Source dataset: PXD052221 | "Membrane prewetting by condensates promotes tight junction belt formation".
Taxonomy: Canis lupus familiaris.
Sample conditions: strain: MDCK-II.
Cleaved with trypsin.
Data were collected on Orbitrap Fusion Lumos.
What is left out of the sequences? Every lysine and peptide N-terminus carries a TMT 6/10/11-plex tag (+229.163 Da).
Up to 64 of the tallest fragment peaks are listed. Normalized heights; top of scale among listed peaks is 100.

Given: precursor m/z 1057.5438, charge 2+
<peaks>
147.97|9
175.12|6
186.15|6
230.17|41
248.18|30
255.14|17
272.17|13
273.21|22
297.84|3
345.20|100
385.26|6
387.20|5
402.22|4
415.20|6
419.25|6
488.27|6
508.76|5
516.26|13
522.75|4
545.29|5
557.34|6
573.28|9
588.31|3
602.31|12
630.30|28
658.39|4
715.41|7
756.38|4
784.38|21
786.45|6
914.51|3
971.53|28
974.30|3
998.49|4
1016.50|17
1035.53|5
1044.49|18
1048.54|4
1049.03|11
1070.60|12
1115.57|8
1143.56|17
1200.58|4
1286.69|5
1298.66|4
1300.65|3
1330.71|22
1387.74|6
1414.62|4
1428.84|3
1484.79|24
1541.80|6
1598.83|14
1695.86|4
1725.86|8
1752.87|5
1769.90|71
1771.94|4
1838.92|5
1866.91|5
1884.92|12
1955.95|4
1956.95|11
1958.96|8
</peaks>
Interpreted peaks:
  175.12 y1
  272.17 y2
  385.26 y3
  557.34 y5
  658.39 y6
  715.41 y7
  786.45 y8
  914.51 y9
  971.53 y10
  1070.60 y11
  1330.71 y13
  1387.74 y14
  1484.79 y15
  1541.80 y16
  1598.83 y17
  1769.90 y19
  345.20 b1
  402.22 b2
  516.26 b3
  573.28 b4
  630.30 b5
  784.38 b7
  1044.49 b9
  1143.56 b10
  1200.58 b11
  255.14 y2-17
  1752.87 y19-17
  488.27 a3
  545.29 a4
  602.31 a5
  1016.50 a9
  1115.57 a10
  1048.54 p-18(2+)
  1049.03 p-17(2+)
  415.20 int(PGPY)
  230.17 cleaved tag
Candidates, best first:
* N[Deamidated]GNGGPGPYVGQAGTATLPR - 0.99
Mods: deamidation on N1
Formula: C88[13C]4H145N26[15N]O30
Monoisotopic mass: 2113.0755 Da
Share of listed intensity explained: 75%
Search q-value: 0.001
From protein: Catenin delta 1 (CTNND1, A0A8C0MG83)
Position in protein: 185-204
Measured neutral mass: 2113.073 Da
Order not fixed by the main ion series: P8-Y9, A16-T17